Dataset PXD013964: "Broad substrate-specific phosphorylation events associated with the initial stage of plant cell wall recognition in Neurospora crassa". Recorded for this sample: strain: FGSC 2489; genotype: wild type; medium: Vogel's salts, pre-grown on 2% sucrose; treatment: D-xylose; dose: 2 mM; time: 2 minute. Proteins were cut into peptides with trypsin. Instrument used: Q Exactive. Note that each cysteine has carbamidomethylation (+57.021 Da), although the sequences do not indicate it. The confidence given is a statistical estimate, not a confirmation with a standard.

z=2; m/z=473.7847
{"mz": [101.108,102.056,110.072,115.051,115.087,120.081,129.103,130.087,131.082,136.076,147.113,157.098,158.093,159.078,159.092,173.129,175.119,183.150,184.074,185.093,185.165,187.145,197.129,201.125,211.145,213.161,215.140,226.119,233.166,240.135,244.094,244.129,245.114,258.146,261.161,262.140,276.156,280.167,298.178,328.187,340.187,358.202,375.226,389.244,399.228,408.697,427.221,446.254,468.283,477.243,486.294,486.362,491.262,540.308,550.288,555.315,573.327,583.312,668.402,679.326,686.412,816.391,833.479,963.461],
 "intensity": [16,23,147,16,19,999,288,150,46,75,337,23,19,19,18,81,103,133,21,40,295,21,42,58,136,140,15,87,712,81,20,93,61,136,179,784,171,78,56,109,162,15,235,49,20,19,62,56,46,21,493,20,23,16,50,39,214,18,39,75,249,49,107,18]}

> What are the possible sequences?
LFLSPLEK - 99%

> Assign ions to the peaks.
101.11  imm(K)
102.06  imm(E)
120.08  imm(F)
129.10  y1-H2O
130.09  y1-NH3
147.11  y1
157.10  int SP-CO
173.13  int LS-CO
183.15  int PL-CO
185.09  int SP
201.13  int LS
211.15  int PL
233.17  a2
258.15  y2-H2O
261.16  b2
276.16  y2
280.17  int LSP-H2O
298.18  int LSP
340.19  int PLE
389.24  y3
427.22  int SPLE
468.28  y4-H2O
486.29  y4
555.32  y5-H2O
573.33  y5
668.40  y6-H2O
686.41  y6
833.48  y7

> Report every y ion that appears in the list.
y1, y2, y3, y4, y5, y6 and y7.

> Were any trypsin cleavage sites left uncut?
No site was missed.

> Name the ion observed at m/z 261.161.
mz=261.161; ion=b2; description=the first 2 residues (LF), charge 1+

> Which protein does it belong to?
S-adenosyl-L-methionine-dependent methyltransferase (NCU04909, Q7S3V8), residues 134 to 141.